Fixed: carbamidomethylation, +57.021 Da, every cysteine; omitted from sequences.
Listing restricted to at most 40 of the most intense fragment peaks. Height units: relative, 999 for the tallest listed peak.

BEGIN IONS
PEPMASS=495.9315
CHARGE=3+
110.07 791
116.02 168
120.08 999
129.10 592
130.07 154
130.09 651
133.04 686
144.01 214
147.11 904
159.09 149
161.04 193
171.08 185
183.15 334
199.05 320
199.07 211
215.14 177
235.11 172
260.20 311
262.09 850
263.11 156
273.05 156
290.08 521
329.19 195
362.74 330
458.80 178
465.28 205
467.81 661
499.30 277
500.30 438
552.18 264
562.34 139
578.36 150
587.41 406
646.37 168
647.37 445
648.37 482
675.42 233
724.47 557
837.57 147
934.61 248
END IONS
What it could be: {"CEFDPLHTLLLK": 0.99}
Mods: only the fixed ones
Elemental formula: C68H108N16O19S
Calculated mass: 1484.7697 Da
Error: +2.0 ppm
Matched intensity: 68%
From protein: Cordon-bleu protein-like 1 (COBLL1, Q53SF7)
Taxon: Homo sapiens
Precursor neutral mass: 1484.773 Da
Order not shown by the fragments: C1-E2, F3-D4, T8-L10
Fragment annotation:
110.07	Imm-H
120.08	Imm-F
129.10	y1-H2O
130.09	y1-NH3
133.04	a1
147.11	y1
215.14	int. TL
260.20	y2
262.09	a2
290.08	b2
362.74	y6^2
458.80	y8-H2O^2
465.28	int. LHTL
467.81	y8^2
552.18	b4
562.34	int. PLHTL
587.41	y5
675.42	int. PLHTLL
724.47	y6
837.57	y7
934.61	y8

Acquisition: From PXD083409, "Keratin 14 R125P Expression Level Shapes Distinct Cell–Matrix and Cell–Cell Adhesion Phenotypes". Organism: Homo sapiens. Conditions of this sample: material: integrin adhesion complexes from keratinocytes; time: 72 h culture; extract: DTBP-crosslinked integrin adhesion complex isolation, in-gel trypsin digestion. The protease here was trypsin. Instrument | Q Exactive HF.